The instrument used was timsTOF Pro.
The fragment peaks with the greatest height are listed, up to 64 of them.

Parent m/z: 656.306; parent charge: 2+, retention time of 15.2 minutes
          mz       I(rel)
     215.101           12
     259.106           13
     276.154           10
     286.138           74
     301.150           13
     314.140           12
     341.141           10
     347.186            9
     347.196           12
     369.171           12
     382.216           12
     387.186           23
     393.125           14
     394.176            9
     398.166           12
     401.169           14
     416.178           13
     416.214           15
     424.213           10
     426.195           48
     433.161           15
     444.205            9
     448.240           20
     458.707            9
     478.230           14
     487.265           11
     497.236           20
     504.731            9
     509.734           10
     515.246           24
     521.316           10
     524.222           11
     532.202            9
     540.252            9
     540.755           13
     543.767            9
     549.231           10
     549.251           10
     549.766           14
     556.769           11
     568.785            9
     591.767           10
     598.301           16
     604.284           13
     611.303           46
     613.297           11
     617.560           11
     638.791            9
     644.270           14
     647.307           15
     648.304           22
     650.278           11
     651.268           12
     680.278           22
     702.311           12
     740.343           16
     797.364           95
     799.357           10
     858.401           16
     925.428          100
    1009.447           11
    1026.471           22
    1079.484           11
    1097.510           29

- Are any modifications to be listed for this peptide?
  Modifications to report: none.

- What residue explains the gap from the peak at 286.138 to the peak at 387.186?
  The step is 101.048; threonine (T) has residue mass 101.048 and matches it.

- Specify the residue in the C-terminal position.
  Lysine, written K.

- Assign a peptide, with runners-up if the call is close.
  DVATGAGEYTAEK 99%

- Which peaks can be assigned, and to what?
  215.10	b2
276.15	y2
286.14	b3
301.15	int. ATGA
347.20	y3
369.17	b4-H2O
387.19	b4
416.21	a5
426.20	b5-H2O
444.21	b5
448.24	y4
497.24	b6-H2O
504.73	y10-H2O++
515.25	b6
540.25	y11-H2O++
549.25	y11++
611.30	y5
647.31	prec-H2O++
740.34	y6
797.36	y7
925.43	y9
1009.45	y10-NH3
1026.47	y10
1079.48	y11-H2O
1097.51	y11

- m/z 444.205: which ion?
  m/z 444.205: b5, the first 5 residues (DVATG), charge 1+.